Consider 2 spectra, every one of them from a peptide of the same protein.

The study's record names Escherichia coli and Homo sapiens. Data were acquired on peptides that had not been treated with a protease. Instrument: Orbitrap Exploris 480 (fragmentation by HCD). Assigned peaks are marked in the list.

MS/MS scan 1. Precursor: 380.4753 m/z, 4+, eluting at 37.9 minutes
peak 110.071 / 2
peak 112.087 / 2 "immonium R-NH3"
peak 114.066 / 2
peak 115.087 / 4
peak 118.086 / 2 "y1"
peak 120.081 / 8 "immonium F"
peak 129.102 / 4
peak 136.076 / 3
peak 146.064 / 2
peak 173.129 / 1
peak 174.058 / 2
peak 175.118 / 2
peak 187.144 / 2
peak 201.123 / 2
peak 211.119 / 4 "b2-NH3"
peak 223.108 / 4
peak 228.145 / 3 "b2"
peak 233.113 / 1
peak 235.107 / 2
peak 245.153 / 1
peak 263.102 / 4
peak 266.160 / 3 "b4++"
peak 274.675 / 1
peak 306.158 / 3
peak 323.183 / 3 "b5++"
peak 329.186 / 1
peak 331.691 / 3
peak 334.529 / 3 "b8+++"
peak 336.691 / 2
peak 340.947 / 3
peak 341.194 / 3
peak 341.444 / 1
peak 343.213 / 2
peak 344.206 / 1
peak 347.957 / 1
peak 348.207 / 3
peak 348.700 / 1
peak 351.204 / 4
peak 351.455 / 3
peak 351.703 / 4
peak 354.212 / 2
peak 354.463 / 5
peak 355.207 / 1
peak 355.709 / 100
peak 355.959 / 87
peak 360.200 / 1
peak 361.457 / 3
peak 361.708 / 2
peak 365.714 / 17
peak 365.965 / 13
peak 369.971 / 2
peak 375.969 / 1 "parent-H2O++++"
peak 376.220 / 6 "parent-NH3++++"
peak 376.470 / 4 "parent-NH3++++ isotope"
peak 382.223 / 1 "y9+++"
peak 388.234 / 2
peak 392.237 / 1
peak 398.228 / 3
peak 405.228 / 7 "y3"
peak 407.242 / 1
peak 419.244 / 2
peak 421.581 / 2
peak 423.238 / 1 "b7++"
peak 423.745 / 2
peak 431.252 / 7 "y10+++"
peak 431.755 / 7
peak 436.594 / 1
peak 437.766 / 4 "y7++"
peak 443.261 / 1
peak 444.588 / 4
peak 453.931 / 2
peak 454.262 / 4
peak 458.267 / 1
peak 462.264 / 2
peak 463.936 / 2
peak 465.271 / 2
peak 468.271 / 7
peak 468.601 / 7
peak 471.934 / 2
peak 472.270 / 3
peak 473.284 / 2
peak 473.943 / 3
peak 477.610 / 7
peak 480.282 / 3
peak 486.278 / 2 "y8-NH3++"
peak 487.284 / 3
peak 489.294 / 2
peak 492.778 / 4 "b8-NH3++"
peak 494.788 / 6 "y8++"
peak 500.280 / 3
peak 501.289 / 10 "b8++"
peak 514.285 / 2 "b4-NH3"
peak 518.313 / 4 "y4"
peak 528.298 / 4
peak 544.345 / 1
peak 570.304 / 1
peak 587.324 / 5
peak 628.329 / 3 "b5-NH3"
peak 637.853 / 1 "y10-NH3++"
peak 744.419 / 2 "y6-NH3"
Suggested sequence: ARFRNISRIMRV
Match confidence: confident, 99%

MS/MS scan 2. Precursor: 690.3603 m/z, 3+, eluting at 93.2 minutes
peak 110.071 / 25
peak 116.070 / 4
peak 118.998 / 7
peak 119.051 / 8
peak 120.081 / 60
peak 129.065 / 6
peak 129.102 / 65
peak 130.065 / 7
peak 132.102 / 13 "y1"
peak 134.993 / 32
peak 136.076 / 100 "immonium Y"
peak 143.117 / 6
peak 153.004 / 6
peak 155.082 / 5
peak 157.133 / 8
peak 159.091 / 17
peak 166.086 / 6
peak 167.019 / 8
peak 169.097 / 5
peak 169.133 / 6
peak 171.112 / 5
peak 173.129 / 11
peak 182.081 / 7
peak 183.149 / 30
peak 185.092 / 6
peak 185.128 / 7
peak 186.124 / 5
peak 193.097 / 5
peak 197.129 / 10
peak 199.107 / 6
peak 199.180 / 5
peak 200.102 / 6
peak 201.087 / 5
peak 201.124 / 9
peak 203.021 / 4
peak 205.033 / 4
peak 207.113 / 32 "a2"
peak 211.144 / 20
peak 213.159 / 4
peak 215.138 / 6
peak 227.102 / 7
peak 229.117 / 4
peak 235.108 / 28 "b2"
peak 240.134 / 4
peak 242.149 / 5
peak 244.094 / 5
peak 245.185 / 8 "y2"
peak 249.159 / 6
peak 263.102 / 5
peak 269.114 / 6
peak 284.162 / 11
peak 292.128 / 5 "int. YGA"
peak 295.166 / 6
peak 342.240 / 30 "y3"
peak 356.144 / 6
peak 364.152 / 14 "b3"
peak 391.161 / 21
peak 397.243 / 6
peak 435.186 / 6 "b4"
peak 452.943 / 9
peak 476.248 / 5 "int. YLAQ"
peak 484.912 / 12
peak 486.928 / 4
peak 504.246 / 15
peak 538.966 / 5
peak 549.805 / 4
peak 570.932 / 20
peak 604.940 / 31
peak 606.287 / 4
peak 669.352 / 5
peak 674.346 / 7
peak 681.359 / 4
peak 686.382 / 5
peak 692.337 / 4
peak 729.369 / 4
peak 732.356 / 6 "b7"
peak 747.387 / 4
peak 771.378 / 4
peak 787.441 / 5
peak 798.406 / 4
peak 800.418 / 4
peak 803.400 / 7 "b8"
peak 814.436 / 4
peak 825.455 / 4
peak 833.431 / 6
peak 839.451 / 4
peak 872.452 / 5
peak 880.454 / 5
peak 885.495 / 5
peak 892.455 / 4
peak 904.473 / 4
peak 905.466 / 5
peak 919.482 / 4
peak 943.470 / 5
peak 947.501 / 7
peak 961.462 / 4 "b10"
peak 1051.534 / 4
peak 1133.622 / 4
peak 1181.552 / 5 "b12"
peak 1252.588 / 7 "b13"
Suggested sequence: AYEAPSLATGYGAYLAQPLL
Match confidence: confident, 99%

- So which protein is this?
  Proteasome subunit beta type-4 (PSMB4, P28070, Homo sapiens).

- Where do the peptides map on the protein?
  ARFRNISRIMRV (79-90), AYEAPSLATGYGAYLAQPLL (176-195).

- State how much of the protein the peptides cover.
  12%, that is 32 of 264 residues.